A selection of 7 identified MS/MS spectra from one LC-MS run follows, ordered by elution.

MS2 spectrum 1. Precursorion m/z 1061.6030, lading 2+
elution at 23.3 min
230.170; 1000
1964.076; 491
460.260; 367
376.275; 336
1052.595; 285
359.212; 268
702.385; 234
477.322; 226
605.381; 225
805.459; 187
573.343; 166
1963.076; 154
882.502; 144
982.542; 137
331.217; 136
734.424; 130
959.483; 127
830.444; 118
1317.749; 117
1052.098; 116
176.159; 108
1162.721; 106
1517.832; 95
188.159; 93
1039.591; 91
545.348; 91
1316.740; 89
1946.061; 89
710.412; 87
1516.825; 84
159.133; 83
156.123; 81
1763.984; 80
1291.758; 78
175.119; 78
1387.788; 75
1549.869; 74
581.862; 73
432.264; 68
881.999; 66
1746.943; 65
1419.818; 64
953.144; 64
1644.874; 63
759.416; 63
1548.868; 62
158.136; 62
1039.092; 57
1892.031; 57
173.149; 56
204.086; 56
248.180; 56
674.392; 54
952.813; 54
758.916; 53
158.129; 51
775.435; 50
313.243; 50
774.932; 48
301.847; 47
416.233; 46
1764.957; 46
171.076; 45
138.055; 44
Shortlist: {"(tmt)-ETIEQEK(tmt)AEQTK(tmt) isolated at M+1": "very high, 99%"}
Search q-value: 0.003
Explained peaks:
230.170,intact tag
460.260,b2
376.275,y1
1052.595,p-NH3^2
359.212,b1
702.385,b4
477.322,y2
605.381,y3
805.459,y5
573.343,b3
882.502,y11^2+i
331.217,a1
734.424,y4
959.483,b6
830.444,b5
1317.749,b7+i
1052.098,p-H2O^2
1162.721,y6
1517.832,b9+i
545.348,a3
1316.740,b7
710.412,y8^2
1516.825,b9
1291.758,y7
1387.788,b8
1549.869,y9+i
581.862,y6^2
432.264,a2
881.999,y11^2
1419.818,y8
1644.874,b10
759.416,b9^2+i
1548.868,y9
674.392,a4
758.916,b9^2
775.435,y9^2+i
774.932,y9^2

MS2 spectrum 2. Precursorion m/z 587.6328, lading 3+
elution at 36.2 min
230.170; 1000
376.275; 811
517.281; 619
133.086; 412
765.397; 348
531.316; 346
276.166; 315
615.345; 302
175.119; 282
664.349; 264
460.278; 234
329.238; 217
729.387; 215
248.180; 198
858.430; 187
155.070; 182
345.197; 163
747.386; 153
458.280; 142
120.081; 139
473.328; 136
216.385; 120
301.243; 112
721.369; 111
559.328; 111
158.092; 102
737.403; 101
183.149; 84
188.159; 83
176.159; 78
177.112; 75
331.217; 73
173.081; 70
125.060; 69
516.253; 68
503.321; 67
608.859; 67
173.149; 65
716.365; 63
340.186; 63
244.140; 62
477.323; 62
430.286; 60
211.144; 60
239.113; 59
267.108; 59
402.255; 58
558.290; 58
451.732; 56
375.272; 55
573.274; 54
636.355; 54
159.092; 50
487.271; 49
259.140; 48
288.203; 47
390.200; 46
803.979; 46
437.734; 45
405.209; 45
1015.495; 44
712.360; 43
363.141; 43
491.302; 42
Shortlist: {"(tmt)-TADFTHENPLETR isolated at M+1": "very high, 99%"}
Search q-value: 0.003
Explained peaks:
230.170,intact tag
517.281,b3
765.397,b5
276.166,y2
615.345,y5
175.119,y1
664.349,b4
729.387,y6
858.430,y7
747.386,b5-H2O
120.081,imm. F
158.092,y1-NH3
737.403,a5
331.217,b1
516.253,b7^2
340.186,int. PLE
402.255,b2
451.732,b6^2
573.274,b8^2
636.355,a4
259.140,y2-NH3
405.209,y3
712.360,y6-NH3

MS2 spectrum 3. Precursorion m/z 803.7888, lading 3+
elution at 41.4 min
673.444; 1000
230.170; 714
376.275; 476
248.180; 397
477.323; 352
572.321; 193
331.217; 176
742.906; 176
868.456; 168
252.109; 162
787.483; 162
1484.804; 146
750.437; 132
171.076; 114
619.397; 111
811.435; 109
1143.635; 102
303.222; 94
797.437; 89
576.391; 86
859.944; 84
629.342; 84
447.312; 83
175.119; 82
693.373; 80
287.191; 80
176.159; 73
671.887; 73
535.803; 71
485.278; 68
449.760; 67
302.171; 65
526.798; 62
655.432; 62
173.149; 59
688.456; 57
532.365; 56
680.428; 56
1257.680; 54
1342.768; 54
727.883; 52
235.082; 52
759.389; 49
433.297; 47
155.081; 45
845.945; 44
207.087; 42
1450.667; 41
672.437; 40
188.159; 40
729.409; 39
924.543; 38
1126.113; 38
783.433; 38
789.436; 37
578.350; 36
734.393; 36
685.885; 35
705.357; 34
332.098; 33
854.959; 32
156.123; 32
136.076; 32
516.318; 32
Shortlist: {"(tmt)-TPLRPFSDNINHNPVTK(tmt) isolated at M+1": "very high, 99%"}
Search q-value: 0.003
Explained peaks:
673.444,y4
230.170,intact tag
376.275,y1
477.323,y2
572.321,b8^2
331.217,b1
742.906,b11^2
868.456,b13^2
252.109,int. NH
787.483,y5
1484.804,b11
811.435,b12^2
1143.635,b8
303.222,a1
576.391,y3
859.944,b13-NH3^2
629.342,b9^2
655.432,y4-H2O
680.428,b4-NH3
1257.680,b9
924.543,y6
734.393,y11^2
685.885,b10^2

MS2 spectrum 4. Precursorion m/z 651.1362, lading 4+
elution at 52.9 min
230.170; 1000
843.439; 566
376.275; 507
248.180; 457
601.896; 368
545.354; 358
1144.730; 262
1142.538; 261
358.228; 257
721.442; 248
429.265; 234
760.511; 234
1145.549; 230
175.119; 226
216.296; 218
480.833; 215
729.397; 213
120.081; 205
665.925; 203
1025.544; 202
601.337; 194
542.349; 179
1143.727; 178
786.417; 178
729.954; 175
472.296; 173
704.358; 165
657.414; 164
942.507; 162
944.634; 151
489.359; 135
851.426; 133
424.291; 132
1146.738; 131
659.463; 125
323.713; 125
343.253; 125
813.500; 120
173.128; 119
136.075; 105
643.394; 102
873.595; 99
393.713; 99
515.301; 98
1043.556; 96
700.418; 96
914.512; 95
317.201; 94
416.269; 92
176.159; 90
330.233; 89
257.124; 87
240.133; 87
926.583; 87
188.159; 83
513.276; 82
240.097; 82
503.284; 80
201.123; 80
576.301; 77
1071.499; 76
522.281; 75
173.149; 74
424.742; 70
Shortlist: {"(tmt)-LEEQGGVTVQQIEINK(tmt)K(tmt) isolated at M+1": "very high, 99%"}
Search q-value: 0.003
Explained peaks:
230.170,intact tag
843.439,b6
376.275,y1
601.896,y6^2
545.354,y5^2
721.442,y8-NH3^2
480.833,y4^2
729.397,b4
665.925,y7^2
1025.544,b8-H2O
601.337,b3
786.417,b5
729.954,y8^2
472.296,b2
657.414,y7-NH3^2
942.507,b7
424.291,y3^2
343.253,b1
1043.556,b8
914.512,a7

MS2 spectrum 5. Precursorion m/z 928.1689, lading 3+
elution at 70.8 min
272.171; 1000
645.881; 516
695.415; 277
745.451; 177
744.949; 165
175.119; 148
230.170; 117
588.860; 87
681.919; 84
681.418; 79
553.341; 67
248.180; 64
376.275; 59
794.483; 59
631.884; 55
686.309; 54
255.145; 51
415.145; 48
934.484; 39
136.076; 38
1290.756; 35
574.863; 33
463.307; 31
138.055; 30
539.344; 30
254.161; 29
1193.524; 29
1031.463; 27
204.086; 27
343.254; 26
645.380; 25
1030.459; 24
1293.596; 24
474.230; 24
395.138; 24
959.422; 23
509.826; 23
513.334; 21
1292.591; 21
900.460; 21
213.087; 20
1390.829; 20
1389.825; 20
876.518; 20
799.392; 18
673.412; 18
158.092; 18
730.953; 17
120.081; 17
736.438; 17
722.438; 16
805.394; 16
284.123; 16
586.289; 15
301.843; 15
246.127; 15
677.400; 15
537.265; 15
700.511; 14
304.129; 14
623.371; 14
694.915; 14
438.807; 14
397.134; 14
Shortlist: {"(tmt)-LK(tmt)GFGGSANVVVYAC(cam)LPDSDPR isolated at M+2": "very high, 99%"}
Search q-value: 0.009
Explained peaks:
272.171,y2
645.881,b9^2
695.415,b10^2
745.451,b11^2+i
744.949,b11^2
175.119,y1
230.170,intact tag
588.860,b8^2
553.341,b7^2
794.483,b12^2
686.309,y6
255.145,y2-NH3
415.145,int. PDSD
136.076,imm. Y
1290.756,b9
254.161,y2-H2O
1193.524,y10
1031.463,y9+i
343.254,b1
1030.459,y9
1293.596,y11+i
474.230,y4
395.138,int. YAC(cam)
959.422,y8
509.826,b6^2
1292.591,y11
213.087,int. PD
1390.829,b10+i
1389.825,b10
799.392,y7
158.092,y1-NH3
120.081,imm. F
736.438,b11-NH3^2
700.511,b2

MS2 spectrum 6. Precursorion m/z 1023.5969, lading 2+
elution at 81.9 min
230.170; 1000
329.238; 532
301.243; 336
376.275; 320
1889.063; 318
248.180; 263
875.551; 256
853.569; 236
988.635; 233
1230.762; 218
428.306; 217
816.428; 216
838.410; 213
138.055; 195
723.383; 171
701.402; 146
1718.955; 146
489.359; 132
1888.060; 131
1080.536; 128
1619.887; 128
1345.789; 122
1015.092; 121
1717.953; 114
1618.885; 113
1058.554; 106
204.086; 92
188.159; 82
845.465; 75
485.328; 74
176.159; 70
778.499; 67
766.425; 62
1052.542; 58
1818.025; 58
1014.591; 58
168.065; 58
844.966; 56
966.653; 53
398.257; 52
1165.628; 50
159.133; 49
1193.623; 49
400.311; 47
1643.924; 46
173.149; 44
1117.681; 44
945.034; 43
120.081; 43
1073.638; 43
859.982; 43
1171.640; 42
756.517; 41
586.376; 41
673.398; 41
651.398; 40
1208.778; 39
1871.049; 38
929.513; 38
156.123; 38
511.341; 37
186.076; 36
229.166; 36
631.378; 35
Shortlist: {"(tmt)-VVGTDDIELPPGILK(tmt) plus a sodium ion in place of a proton (+21.982 Da), site not determined": "high, 90%"}
Explained peaks:
230.170,intact tag
329.238,b1
301.243,a1
376.275,y1
853.569,y6
1230.762,y9
428.306,b2
816.428,b6
701.402,b5
1718.955,y14+i
489.359,y2
1080.536,b8
1619.887,y13+i
1345.789,y10
1015.092,p-H2O^2+i
1717.953,y14
1618.885,y13
485.328,b3
1052.542,a8
1014.591,p-H2O^2
966.653,y7
1165.628,a9
1193.623,b9
400.311,a2
1117.681,y8
756.517,y5
586.376,b4
673.398,y10^2
929.513,b7

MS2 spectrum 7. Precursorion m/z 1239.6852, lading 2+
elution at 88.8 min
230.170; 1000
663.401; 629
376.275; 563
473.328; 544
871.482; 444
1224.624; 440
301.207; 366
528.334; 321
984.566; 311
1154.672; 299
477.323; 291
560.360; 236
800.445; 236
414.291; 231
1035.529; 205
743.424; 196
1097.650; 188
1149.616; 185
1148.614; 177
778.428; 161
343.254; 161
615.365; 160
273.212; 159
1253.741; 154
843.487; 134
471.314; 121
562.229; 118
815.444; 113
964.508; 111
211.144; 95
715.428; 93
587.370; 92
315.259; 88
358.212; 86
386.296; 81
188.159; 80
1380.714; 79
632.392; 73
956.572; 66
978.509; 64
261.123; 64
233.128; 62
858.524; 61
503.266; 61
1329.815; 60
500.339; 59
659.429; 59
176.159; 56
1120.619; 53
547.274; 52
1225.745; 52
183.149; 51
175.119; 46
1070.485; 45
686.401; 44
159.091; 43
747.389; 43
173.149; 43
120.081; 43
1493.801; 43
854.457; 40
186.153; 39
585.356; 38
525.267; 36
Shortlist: {"(tmt)-ALNSQGALLGVPYWDWTK(tmt) isolated at M+1": "very high, 99%"}
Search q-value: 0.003
Explained peaks:
230.170,intact tag
663.401,y3
376.275,y1
871.482,b7
1224.624,y7
301.207,b1
528.334,b3
984.566,b8
1154.672,b10
477.323,y2
800.445,b6
414.291,b2
743.424,b5
1097.650,b9
778.428,y4
615.365,b4
273.212,a1
1253.741,b11
843.487,a7
562.229,int. PYWD
964.508,y5
715.428,a5
587.370,a4
386.296,a2
1380.714,y9
956.572,a8
261.123,int. PY
233.128,int. PY-CO
500.339,a3
1225.745,a11
159.091,imm. W
1493.801,y10
854.457,b7-NH3

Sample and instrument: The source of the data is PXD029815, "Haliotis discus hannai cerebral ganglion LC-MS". This sample is of Haliotis discus hannai origin. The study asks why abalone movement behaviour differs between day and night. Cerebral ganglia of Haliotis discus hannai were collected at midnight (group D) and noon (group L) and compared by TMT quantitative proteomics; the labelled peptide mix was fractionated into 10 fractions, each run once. Recorded for this sample: run type: fraction series; material: cerebral ganglion; time of day: 00:00 (group D) and 12:00 (group L) mixed in TMT set. The protease used was trypsin. Instrument = LTQ FT; fragmentation = HCD.